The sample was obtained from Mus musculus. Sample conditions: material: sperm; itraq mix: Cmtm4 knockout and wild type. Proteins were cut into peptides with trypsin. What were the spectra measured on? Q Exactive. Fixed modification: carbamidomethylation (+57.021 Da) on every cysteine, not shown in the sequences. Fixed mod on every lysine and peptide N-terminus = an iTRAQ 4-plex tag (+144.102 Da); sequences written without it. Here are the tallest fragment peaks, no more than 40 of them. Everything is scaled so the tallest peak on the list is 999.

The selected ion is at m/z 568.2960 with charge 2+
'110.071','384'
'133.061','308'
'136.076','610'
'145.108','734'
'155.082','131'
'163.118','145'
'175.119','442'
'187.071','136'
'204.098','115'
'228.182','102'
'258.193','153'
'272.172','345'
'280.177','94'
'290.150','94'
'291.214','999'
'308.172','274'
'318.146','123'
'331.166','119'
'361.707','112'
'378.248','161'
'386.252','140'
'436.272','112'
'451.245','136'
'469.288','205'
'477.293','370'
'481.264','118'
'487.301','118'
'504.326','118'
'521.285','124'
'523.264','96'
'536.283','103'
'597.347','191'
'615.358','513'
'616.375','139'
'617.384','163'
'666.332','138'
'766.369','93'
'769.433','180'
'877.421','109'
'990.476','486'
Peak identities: 133.06 = y(1), 136.08 = immonium Y, 145.11 = intact tag, 187.07 = y(2)-NH3, 204.10 = y(2), 258.19 = b(1), 318.15 = PGY internal, 386.25 = b(2), 469.29 = b(3)-H2O, 487.30 = b(3), 597.35 = b(4)-H2O, 615.36 = b(4), 769.43 = b(6)
Best match: IQTQPGYAN [99%]
Mods: only the fixed ones | Share of listed intensity explained: 38% | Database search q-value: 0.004